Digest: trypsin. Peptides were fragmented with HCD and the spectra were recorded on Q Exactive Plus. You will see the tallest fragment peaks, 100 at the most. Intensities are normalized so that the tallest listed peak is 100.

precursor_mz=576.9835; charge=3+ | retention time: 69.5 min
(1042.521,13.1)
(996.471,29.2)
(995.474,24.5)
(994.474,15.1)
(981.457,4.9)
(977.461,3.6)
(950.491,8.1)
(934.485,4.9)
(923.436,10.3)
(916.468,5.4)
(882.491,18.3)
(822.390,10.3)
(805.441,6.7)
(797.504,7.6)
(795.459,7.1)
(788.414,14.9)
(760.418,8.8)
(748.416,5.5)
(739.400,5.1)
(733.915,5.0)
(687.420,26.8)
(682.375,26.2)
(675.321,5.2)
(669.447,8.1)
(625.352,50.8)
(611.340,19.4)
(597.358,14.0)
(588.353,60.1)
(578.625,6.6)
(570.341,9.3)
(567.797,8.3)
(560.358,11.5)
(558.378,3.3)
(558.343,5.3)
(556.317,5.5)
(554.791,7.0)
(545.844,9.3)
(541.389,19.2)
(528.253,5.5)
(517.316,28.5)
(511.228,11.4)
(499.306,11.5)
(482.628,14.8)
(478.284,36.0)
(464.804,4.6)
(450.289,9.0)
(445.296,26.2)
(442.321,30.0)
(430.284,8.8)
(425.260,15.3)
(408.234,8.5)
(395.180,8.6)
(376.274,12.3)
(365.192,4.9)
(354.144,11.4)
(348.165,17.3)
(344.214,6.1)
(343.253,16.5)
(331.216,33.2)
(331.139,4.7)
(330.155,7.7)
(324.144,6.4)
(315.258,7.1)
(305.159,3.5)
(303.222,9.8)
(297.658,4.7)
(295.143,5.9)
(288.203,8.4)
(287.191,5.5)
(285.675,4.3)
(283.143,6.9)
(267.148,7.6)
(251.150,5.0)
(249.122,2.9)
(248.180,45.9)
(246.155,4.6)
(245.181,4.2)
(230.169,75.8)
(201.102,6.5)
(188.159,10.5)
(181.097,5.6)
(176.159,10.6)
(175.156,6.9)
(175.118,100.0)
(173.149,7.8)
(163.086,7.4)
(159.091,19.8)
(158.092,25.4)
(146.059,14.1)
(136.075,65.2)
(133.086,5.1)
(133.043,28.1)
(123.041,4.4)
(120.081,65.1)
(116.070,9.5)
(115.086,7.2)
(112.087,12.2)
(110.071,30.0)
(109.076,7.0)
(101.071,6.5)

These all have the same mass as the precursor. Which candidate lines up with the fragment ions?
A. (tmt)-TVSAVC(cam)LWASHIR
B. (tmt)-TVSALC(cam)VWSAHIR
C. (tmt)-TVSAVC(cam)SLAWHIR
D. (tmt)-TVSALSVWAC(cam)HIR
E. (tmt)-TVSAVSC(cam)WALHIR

C; (tmt)-TVSAVC(cam)SLAWHIR. Compare the matched b and y ions: 10 for A, 7 for B, 14 for C, 7 for D and 11 for E.

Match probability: 99%
Ions assigned: 175.118: y1, 288.203: y2, 425.260: y3, 611.340: y4, 682.375: y5, 795.459: y6, 882.491: y7, 1042.521: y8, 331.216: b1, 430.284: b2, 517.316: b3, 588.353: b4, 687.420: b5, 934.485: b7, 158.092: y1-17, 408.234: y3-17, 297.658: y4-17^2, 499.306: b3-18, 570.341: b4-18, 916.468: b7-18, 303.222: a1, 560.358: a4, 331.139: int. AVC(cam), 395.180: int. AWH, 110.071: Imm-H, 112.087: Imm-R-17, 133.043: Imm-C(cam), 159.091: Imm-W, 230.169: whole tag